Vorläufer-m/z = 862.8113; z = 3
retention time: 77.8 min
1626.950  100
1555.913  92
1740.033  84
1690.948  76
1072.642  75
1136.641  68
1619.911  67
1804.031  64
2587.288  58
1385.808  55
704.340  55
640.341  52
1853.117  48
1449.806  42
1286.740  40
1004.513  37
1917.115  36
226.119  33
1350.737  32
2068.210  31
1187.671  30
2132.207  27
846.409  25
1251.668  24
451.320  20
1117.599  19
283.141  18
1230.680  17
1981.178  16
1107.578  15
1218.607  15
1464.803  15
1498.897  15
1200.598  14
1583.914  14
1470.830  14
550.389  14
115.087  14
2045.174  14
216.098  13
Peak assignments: 226.119 is internal AGP, 283.141 is internal GPQ, 640.341 is y6-CH4SO, 704.340 is y6, 1072.642 is y7-CH4SO, 1136.641 is y7, 1187.671 is y8-CH4SO, 1251.668 is y8, 1286.740 is y9-CH4SO, 1350.737 is y9, 1385.808 is y10-CH4SO, 1449.806 is y10, 1498.897 is y11-CH4SO, 1555.913 is y12-CH4SO, 1619.911 is y12, 1626.950 is y13-CH4SO, 1690.948 is y13, 1740.033 is y14-CH4SO, 1804.031 is y14, 1853.117 is y15-CH4SO, 1917.115 is y15, 1981.178 is y16-CH4SO, 2045.174 is y16, 2068.210 is y17-CH4SO, 2132.207 is y17
Match: TAGPQSQLLAGIVVDK[+304.2071]PPSTM[+15.9949]R
Conf.: high
Also possible: TAGPQSQLLAGIVVDK[+304.2071]P[+15.9949]PSTMR (very low); TAGPQSQLLAGIVVDK[+304.2071]PP[+15.9949]STMR (very low)
The doubt is over which residue is modified.
Mods: a TMTpro tag on K16 and oxidation on M21; Elemental formula: C106[13C]7H193N29[15N]2O35S; Calculated monoisotopic mass: 2585.4172 Da; Explained intensity: 80%; Bonds covered: 11 of 21; Protein: Gamma-adducin (Add3, Q62847); Position in protein: 518-539; Taxon: Rattus norvegicus; Neutral mass: 2585.412 Da; Order not fixed by the main ion series: T1-Q5, G11-I12, P17-R22

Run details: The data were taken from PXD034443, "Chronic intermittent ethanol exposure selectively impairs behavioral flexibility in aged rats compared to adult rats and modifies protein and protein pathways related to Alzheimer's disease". Species of origin: Rattus norvegicus. Experimental condition: material: hippocampus; time: young adult (8 weeks old at start); tmt mix: ethanol gavage and water gavage rats; fraction: 6. The proteins underwent trypsin digestion. The instrument was Q Exactive HF.